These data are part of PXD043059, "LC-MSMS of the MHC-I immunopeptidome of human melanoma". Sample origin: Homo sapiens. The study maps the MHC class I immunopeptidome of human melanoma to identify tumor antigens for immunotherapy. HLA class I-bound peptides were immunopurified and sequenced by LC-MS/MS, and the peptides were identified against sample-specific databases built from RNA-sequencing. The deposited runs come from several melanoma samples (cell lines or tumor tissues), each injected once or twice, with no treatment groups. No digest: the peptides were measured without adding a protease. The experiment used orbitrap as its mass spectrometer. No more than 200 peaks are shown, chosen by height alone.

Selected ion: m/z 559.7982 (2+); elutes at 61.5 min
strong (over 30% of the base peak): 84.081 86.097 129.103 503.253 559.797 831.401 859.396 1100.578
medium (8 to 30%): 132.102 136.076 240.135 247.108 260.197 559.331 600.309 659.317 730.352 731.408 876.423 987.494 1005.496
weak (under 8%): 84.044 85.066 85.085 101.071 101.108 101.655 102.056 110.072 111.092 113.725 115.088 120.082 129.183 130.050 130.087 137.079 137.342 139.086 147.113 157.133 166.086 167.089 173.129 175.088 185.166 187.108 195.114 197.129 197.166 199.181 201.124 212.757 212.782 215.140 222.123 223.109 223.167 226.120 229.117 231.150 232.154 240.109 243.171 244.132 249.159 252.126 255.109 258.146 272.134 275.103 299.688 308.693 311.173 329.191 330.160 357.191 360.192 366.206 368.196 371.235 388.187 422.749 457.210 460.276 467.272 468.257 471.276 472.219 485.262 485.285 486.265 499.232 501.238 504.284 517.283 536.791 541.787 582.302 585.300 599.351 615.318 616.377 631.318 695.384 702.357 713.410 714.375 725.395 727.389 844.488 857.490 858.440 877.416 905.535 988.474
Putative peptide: [Gln->pyro-Glu]-QYLDRAEKL (0.99)
Elemental formula: C50H79N13O16
Error: +4.5 ppm
Intensity explained: 57%
Bond coverage: 8 of 8
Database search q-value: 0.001
Protein's organism: Homo sapiens
Fragment annotation: 84.044 a1, 84.081 imm. K-NH3, 85.085 imm. K-NH3 iso1, 86.097 imm. L/I, 101.071 imm. Q, 101.108 imm. K, 102.056 imm. E, 132.102 y1, 136.076 imm. Y, 137.079 imm. Y iso1, 243.171 y2-NH3, 247.108 a2, 260.197 y2, 275.103 b2, 299.688 y5-H2O++, 308.693 y5++, 330.160 b5++, 357.191 int. RAE, 360.192 a3, 366.206 y6++, 388.187 b3, 422.749 y7++, 460.276 y4, 472.219 int. DRAE, 485.285 int. RAEK, 504.284 y8++, 559.797 precursor++, 599.351 y5-NH3, 616.377 y5, 631.318 a5, 659.317 b5, 702.357 a6, 714.375 y6-NH3, 730.352 b6, 731.408 y6, 831.401 a7, 844.488 y7, 859.396 b7, 987.494 b8